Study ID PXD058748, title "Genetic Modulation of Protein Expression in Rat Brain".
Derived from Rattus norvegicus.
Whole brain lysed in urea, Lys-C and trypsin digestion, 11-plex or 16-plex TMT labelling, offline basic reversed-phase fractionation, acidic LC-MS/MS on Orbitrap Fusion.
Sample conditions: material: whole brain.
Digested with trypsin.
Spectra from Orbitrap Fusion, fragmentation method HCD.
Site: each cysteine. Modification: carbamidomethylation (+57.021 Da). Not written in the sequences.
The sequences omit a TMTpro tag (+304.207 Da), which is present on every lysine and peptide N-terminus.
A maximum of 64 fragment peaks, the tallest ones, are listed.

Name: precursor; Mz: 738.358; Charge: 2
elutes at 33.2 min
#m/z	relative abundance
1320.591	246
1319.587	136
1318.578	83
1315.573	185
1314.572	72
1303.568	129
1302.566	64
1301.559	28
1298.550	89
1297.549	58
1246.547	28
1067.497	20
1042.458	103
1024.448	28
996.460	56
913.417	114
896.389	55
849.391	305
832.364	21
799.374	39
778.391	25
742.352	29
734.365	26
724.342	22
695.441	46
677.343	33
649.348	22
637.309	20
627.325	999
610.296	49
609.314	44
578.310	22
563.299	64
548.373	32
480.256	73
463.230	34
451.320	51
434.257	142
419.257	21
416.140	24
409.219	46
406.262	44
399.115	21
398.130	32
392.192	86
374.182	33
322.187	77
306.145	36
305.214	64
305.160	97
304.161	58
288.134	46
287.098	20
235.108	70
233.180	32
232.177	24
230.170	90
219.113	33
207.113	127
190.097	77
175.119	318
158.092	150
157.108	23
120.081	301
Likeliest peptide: EENGDFASFR
Confidence: 0.99
PTMs: only the fixed ones; Elemental formula: C58[13C]7H95N15[15N]2O22; Calculated mass: 1474.7013 Da; Bond coverage: 9 of 9; Observed mass: 1474.701 Da; Residues the ladder does not order: none
Fragment assignments: Imm-F at 120.081, y1-H2O at 157.108, y1-NH3 at 158.092, y1 at 175.119, internal-SF-CO at 207.113, internal-FA at 219.113, internal-SF at 235.108, internal-NGD at 287.098, internal-FAS-H2O at 288.134, y2-NH3 at 305.160, whole tag at 305.214, internal-FAS at 306.145, y2 at 322.187, y3-NH3 at 392.192, a1 at 406.262, y3 at 409.219, internal-ENGD at 416.140, b1 at 434.257, y4-NH3 at 463.230, y4 at 480.256, b2 at 563.299, y5-H2O at 609.314, y5-NH3 at 610.296, y5 at 627.325, a3 at 649.348, b3 at 677.343, y6-H2O at 724.342, b4 at 734.365, y6 at 742.352, y7 at 799.374, b5-NH3 at 832.364, b5 at 849.391, y8-NH3 at 896.389, y8 at 913.417, b6 at 996.460, y9-H2O at 1024.448, y9 at 1042.458, b7 at 1067.497